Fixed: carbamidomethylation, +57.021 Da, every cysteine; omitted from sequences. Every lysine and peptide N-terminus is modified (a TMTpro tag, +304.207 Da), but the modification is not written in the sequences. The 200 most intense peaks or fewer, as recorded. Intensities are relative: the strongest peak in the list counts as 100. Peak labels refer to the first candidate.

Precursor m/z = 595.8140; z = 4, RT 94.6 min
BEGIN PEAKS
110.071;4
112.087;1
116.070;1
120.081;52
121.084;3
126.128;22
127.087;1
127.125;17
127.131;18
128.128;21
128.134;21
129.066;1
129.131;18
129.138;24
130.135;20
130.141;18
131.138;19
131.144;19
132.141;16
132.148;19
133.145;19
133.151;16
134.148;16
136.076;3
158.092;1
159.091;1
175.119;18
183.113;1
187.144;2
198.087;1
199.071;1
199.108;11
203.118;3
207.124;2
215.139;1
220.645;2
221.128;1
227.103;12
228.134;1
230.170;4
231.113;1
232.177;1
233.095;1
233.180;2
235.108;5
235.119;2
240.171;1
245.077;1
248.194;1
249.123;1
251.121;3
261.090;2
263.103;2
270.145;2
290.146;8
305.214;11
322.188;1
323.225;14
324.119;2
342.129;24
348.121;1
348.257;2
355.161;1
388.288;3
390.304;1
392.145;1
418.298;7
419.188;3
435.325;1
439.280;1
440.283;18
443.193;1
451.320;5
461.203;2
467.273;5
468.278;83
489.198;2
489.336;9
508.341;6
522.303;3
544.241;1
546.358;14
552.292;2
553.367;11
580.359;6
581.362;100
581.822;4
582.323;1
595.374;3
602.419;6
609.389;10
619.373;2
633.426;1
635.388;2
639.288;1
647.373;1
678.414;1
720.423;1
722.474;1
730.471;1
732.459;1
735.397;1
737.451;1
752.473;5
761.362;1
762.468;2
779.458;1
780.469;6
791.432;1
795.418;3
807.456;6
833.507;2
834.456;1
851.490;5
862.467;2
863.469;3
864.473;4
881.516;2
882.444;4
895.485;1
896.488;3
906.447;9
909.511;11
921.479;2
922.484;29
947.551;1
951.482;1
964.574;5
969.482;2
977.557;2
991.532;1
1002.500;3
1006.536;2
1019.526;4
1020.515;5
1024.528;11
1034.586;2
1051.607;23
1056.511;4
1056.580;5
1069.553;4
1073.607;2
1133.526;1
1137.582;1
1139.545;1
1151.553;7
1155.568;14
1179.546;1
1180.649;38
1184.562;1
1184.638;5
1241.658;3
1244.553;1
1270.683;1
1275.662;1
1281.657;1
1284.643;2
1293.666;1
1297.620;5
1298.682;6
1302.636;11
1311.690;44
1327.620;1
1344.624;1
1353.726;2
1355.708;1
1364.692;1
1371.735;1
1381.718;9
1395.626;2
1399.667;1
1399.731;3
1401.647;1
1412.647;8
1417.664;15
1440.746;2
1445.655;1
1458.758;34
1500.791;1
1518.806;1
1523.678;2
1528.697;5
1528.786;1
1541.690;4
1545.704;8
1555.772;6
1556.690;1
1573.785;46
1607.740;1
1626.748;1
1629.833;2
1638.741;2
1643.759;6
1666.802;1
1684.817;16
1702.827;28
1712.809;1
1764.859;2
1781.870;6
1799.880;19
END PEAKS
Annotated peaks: y_1+ 175.119 | y_2+ 290.146 | y_3+ 419.188 | y_4+ 851.490 | y_5+ 964.574 | y_6+ 1051.607 | y_7+ 1180.649 | y_8+ 1311.690 | y_9+ 1458.758 | y_10+ 1573.785 | y_11+ 1702.827 | y_12+ 1799.880 | b_1+ 468.278 | b_2+ 581.362 | b_3+ 678.414 | b_4+ 807.456 | b_5+ 922.484 | b_6+ 1069.553 | y_1-NH3+ 158.092 | y_4-NH3+ 834.456 | y_5-NH3+ 947.551 | y_6-NH3+ 1034.586 | y_7-H2O++ 581.822 | y_9-H2O+ 1440.746 | y_10-H2O+ 1555.772 | y_11-H2O+ 1684.817 | y_12-H2O+ 1781.870 | a_1+ 440.283 | a_2+ 553.367 | a_4+ 779.458 | internal PE-CO 199.108 | internal PE 227.103 | internal ME-CO 233.095 | internal DF-CO 235.108 | internal ED 245.077 | internal ME 261.090 | internal DF 263.103 | internal PED-H2O 324.119 | internal PED 342.129 | internal MES 348.121 | internal EDF 392.145 | internal MESL 461.203 | internal PEDF 489.198 | internal SLK 633.426 | internal ESLK 762.468 | imm(R-NH3) 112.087 | imm(F) 120.081 | imm(Y) 136.076 | tag ion 305.214 | reporter 126.128 | reporter 127.125 | reporter 127.131 | reporter 128.128 | reporter 128.134 | reporter 129.131 | reporter 129.138 | reporter 130.135 | reporter 130.141 | reporter 131.138 | reporter 131.144 | reporter 132.141 | reporter 132.148 | reporter 133.145 | reporter 133.151 | reporter 134.148 | imm(F) M+1 121.084 | y_7-H2O++ M+1 582.323
Peptide call: YLPEDFMESLKEDR - 0.99
Chemical formula: C94[13C]14H168N20[15N]4O33S | Precursor error: -0.4 ppm | Cleavages seen: 13 of 13 | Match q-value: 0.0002 | Protein: Protein-tyrosine kinase 2-beta (Ptk2b, P70600) | Position in protein: 135-148 | Species: Rattus norvegicus

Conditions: Derived from Rattus norvegicus. The sample: material: hippocampus; time: young adult (8 weeks old at start); tmt mix: ethanol gavage and water gavage rats; fraction: 1. Proteolysis was carried out with trypsin. The data come from Q Exactive HF.